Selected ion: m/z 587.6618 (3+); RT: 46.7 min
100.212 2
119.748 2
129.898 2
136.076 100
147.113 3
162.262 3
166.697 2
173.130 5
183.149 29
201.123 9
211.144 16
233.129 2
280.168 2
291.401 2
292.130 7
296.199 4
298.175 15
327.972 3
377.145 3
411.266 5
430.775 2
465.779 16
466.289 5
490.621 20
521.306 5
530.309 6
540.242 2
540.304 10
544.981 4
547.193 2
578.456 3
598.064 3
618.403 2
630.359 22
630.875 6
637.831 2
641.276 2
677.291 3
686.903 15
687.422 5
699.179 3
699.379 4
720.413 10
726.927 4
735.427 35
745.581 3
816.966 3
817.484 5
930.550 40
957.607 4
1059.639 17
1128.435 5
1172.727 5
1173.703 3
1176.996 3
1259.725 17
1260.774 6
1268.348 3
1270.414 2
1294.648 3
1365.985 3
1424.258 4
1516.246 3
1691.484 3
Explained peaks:
136.076,imm Y
930.550,y8
735.427,y13^2
183.149,PL-CO internal
630.359,y11^2
490.621,y13^3
1259.725,y11
465.779,y8^2
211.144,PL internal
686.903,y12^2
298.175,PLS internal
720.413,y6
540.304,PLSIE internal
201.123,LS internal
292.130,b3
530.309,y9^2
521.306,y9-H2O^2
173.130,LS-CO internal
726.927,y13-NH3^2
147.113,y1
816.966,y14^2
280.168,PLS-H2O internal
Leading candidate: GAYPLSIEPIGVRFNK
Estimated probability: 99%
Not ruled out: none
Molecular formula: C82H129N21O22
Intensity explained: 72%
Bonds covered: 8 of 15
Protein: Ceruloplasmin (CP, P00450)

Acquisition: Species: Homo sapiens. Protease used: trypsin. Peptide fragmentation: HCD.